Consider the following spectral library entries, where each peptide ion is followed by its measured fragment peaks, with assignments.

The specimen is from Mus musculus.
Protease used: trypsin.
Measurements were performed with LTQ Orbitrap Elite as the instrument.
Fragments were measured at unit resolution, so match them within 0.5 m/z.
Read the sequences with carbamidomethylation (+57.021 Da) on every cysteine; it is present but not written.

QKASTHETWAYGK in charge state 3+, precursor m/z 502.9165
204.32	2	y2
239.18	3	?
240.16	7	?
281.14	5	?
304.17	3	?
304.79	4	?
311.26	2	?
318.65	13	b6-H2O^2 or b6-NH3^2
327.25	3	?
367.31	3	y3
369.19	4	?
374.27	2	?
383.12	16	?
391.58	6	?
402.37	3	?
403.10	3	?
407.37	3	?
410.99	4	?
415.18	4	?
416.93	82	?
424.40	4	?
425.38	3	?
433.55	8	?
438.36	4	y4
439.63	3	?
445.58	3	?
455.40	9	?
457.89	4	?
460.73	4	?
465.22	3	?
466.39	2	?
467.45	18	?
476.29	2	?
480.18	14	?
481.71	14	?
482.77	5	?
484.20	3	?
485.33	12	?
487.63	8	y8-H2O^2
490.78	10	?
491.39	100	?
492.27	3	?
493.13	8	?
494.16	12	?
512.15	5	?
517.48	3	?
526.95	4	?
547.70	3	?
553.43	3	?
562.10	5	?
578.47	3	?
590.46	13	y10^2
617.20	8	?
624.71	43	y5
626.03	41	y11^2
630.38	3	?
636.51	3	?
643.54	6	?
667.87	10	?
672.55	4	?
689.76	3	?
725.53	12	y6
726.51	3	y6+i
854.57	9	y7
How sure: 0.99

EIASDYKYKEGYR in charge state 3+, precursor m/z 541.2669
197.24	8	?
290.14	7	?
294.15	12	?
295.31	7	?
296.17	10	b3-H2O
309.10	19	?
385.18	12	?
395.35	13	y3 or b7-H2O^2
405.71	10	?
408.33	8	y6^2
434.07	7	?
437.05	34	y10^3
441.21	11	?
442.12	13	?
454.78	7	?
460.48	24	?
461.09	48	?
472.45	10	y7^2
491.00	17	?
494.21	28	?
495.43	8	?
498.33	13	b5-H2O or y12^3
513.30	10	?
515.11	10	?
516.64	17	?
519.39	14	?
520.33	20	?
521.24	7	?
523.37	47	?
524.27	37	?
525.38	18	?
526.22	12	?
527.12	16	?
528.02	9	?
529.52	80	?
531.29	10	?
532.49	66	?
535.18	13	?
553.95	56	y8^2
570.25	13	?
587.53	20	?
605.15	7	?
605.99	7	?
611.54	44	y9^2
612.70	7	?
622.38	8	?
624.42	8	?
629.93	9	?
630.61	7	?
639.25	12	?
639.97	38	?
640.95	10	?
646.24	7	?
653.94	100	?
654.98	99	?
659.46	7	?
660.31	7	?
679.34	43	b6
680.41	14	b6+i
681.84	6	?
690.39	76	y11^2
690.99	47	?
691.63	7	?
810.60	8	?
How sure: 0.99

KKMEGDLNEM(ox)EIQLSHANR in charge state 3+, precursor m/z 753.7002
497.31	5	y4
584.39	14	y5
585.42	4	y5+i
622.64	9	?
628.45	8	?
629.35	5	?
661.37	4	?
672.27	5	?
689.51	6	b6
690.41	13	?
695.57	4	?
697.46	13	y6
698.86	4	?
701.28	13	?
704.25	4	?
711.35	40	y18^3
712.28	4	?
718.42	9	?
719.05	6	?
721.64	5	?
726.94	11	?
727.63	12	?
732.75	100	?
733.73	7	?
735.53	7	?
736.44	10	?
738.83	4	?
739.61	6	?
741.44	4	?
742.51	18	?
744.62	16	?
745.34	11	?
782.27	4	?
785.90	4	?
786.72	4	?
794.73	5	?
803.37	5	?
808.83	4	?
825.60	12	y7
826.71	5	y7+i
835.46	7	?
839.43	4	?
840.20	3	?
862.44	4	?
871.04	5	?
871.88	7	?
873.60	5	?
881.96	3	?
918.68	4	?
936.87	6	?
938.65	3	y8
950.74	7	?
953.41	4	?
964.74	4	?
965.56	14	?
966.57	9	?
970.17	5	?
970.89	6	?
1002.31	32	y17^2
1003.11	6	?
1043.53	7	?
1044.64	4	?
1066.91	15	?
1080.83	4	?
How sure: 0.98